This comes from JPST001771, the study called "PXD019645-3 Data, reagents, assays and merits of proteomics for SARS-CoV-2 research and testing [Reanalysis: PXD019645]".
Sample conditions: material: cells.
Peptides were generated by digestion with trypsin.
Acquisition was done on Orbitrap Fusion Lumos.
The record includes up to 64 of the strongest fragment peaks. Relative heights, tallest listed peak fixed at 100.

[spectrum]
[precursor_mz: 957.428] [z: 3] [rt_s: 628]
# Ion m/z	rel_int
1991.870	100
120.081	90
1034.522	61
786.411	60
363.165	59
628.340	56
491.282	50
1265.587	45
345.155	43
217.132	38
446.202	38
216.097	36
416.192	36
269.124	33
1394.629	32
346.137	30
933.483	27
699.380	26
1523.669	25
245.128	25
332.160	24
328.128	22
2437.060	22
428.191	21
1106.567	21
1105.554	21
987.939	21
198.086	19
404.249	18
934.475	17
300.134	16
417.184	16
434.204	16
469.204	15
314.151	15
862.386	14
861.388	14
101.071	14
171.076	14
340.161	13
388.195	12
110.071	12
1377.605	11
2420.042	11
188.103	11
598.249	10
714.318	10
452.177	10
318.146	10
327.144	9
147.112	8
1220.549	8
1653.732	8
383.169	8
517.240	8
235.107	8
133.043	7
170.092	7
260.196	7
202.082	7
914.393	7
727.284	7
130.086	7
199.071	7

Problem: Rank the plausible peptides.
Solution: QSFAPFSNPGNAEEEC[+57.0215]ATFSAHSGSLK (confidence 99%)

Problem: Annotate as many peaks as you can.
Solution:
101.071  a1
110.071  imm H
120.081  imm F
130.086  y1-NH3
133.043  imm C(cam)
147.112  y1
188.103  a2
198.086  b2-H2O
199.071  b2-NH3
202.082  int SN
216.097  b2
217.132  int PF-CO
235.107  int SF
245.128  int PF
260.196  y2
269.124  int NPG
314.151  int PFS-H2O
332.160  int PFS
340.161  int PGNA
345.155  b3-H2O
346.137  b3-NH3
363.165  b3
383.169  int NPGN
404.249  y4
416.192  b4-H2O
417.184  b4-NH3
434.204  b4
446.202  int PFSN
469.204  int PGNAE
491.282  y5
598.249  int PGNAEE
628.340  y6
699.380  y7
786.411  y8
861.388  b8-H2O
862.386  y16++
933.483  y9
987.939  y19-NH3++
1034.522  y10
1105.554  y11
1106.567  y11 13C
1265.587  y12
1377.605  y13-NH3
1394.629  y13
1523.669  y14
1991.870  y19
2420.042  y23-NH3
2437.060  y23

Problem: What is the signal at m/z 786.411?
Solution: At m/z 786.411 the ion is y8, which denotes the last 8 residues (SAHSGSLK), charge 1+.

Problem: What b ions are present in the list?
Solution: b2, b3 and b4.